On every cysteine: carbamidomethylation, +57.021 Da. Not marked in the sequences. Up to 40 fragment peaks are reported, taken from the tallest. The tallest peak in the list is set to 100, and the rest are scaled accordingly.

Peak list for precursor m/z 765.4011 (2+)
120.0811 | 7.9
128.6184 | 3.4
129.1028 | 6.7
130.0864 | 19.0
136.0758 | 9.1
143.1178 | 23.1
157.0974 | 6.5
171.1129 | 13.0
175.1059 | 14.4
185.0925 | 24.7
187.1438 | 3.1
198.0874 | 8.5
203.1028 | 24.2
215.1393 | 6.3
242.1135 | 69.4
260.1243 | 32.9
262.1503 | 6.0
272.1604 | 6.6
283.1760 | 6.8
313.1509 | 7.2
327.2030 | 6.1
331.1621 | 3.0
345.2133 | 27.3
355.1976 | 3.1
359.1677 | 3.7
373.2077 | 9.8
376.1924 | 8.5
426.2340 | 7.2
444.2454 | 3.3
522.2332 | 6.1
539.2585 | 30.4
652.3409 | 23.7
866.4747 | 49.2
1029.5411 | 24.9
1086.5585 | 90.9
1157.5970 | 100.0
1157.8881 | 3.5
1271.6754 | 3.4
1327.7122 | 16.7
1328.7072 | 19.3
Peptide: TTGIAGYTLIYNSR (prob. 0.99)
Mods: none
Calculated mass: 1528.7886 Da
Precursor mass error: -0.6 ppm
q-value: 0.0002
Taxon: Clostridioides difficile
Order not shown by the fragments: T8-L9, S13-R14
Peak assignments: 136.0758: imm(Y), 143.1178: internal-GI-CO, 171.1129: internal-GI, 175.1059: a(2), 185.0925: b(2)-H2O, 187.1438: internal-TL-CO, 203.1028: b(2), 215.1393: internal-TL, 242.1135: b(3)-H2O, 260.1243: b(3), 262.1503: y(2), 272.1604: internal-TGI, 345.2133: a(4), 355.1976: b(4)-H2O, 359.1677: y(3)-NH3, 373.2077: b(4), 376.1924: y(3), 426.2340: b(5)-H2O, 444.2454: b(5), 522.2332: y(4)-NH3, 539.2585: y(4), 652.3409: y(5), 866.4747: y(7), 1029.5411: y(8), 1086.5585: y(9), 1157.5970: y(10), 1327.7122: y(12), 1328.7072: y(12) M+1

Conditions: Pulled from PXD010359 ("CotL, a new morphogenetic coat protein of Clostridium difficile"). This sample is of Clostridioides difficile 630 origin. Experimental condition: strain: 630; material: spores; extract: total spore proteins, urea 8 M. Enzyme: trypsin. Mass spectrometer: Q Exactive HF. Fragmentation method: HCD.